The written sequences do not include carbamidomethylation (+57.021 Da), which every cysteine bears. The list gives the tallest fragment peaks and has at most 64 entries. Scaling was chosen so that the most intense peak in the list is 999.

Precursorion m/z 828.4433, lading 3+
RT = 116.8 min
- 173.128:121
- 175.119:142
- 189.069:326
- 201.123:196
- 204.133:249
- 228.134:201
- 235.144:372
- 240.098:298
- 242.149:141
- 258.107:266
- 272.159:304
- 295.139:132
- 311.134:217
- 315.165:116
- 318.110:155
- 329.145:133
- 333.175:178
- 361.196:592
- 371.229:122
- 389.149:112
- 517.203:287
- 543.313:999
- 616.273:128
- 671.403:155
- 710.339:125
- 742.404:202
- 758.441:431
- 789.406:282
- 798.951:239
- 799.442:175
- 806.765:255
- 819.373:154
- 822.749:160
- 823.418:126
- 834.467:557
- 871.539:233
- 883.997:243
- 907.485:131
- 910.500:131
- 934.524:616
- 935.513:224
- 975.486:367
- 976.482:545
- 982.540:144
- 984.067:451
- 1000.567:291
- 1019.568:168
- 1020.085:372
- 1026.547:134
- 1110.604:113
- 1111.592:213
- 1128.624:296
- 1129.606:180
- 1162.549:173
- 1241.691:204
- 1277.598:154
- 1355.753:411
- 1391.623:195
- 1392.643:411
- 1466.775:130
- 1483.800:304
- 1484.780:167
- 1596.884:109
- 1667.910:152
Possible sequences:
1) GMEQAVTVAIQNLQEISKPIEGK (very high)
Modifications: none
Chemical formula: C107H183N29O36S
Error: -0.8 ppm
Matched intensity: 65%
Cleavages seen: 19 of 22
Organism: Bacillus atrophaeus
Observed mass: 2482.308 Da
Order not shown by the fragments: G1-M2, P19-I20, G22-K23
Labelled peaks:
- 173.128:121 <internal VT-CO>
- 175.119:142 <unassigned>
- 189.069:326 <b2>
- 201.123:196 <internal VT>
- 204.133:249 <y2>
- 228.134:201 <internal NL>
- 235.144:372 <unassigned>
- 240.098:298 <internal EQ-H2O>
- 242.149:141 <internal IQ>
- 258.107:266 <internal EQ>
- 272.159:304 <y5^2>
- 295.139:132 <unassigned>
- 311.134:217 <internal EQA-H2O>
- 315.165:116 <y3-H2O>
- 318.110:155 <b3>
- 329.145:133 <internal EQA>
- 333.175:178 <y3>
- 361.196:592 <unassigned>
- 371.229:122 <internal AVTV>
- 389.149:112 <internal MEQ>
- 517.203:287 <b5>
- 543.313:999 <y5>
- 616.273:128 <b6>
- 671.403:155 <y6>
- 710.339:125 <unassigned>
- 742.404:202 <y13^2>
- 758.441:431 <y7>
- 789.406:282 <unassigned>
- 798.951:239 <y14^2>
- 799.442:175 <unassigned>
- 806.765:255 <unassigned>
- 819.373:154 <unassigned>
- 822.749:160 <p-NH3^3>
- 823.418:126 <unassigned>
- 834.467:557 <y15^2>
- 871.539:233 <y8>
- 883.997:243 <y16^2>
- 907.485:131 <unassigned>
- 910.500:131 <unassigned>
- 934.524:616 <y17^2>
- 935.513:224 <unassigned>
- 975.486:367 <unassigned>
- 976.482:545 <unassigned>
- 982.540:144 <y9-H2O>
- 984.067:451 <y18^2>
- 1000.567:291 <y9>
- 1019.568:168 <y19^2>
- 1020.085:372 <unassigned>
- 1026.547:134 <unassigned>
- 1110.604:113 <y10-H2O>
- 1111.592:213 <y10-NH3>
- 1128.624:296 <y10>
- 1129.606:180 <unassigned>
- 1162.549:173 <unassigned>
- 1241.691:204 <y11>
- 1277.598:154 <unassigned>
- 1355.753:411 <y12>
- 1391.623:195 <unassigned>
- 1392.643:411 <unassigned>
- 1466.775:130 <y13-NH3>
- 1483.800:304 <y13>
- 1484.780:167 <unassigned>
- 1596.884:109 <y14>
- 1667.910:152 <y15>

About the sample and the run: The origin of the sample is Bacillus atrophaeus ATCC 9372. Conditions of this sample: strain: ATCC 9372; material: spores; extract: SDS-PAGE single band, trypsin digest. Digestion: trypsin. Run on Q Exactive HF.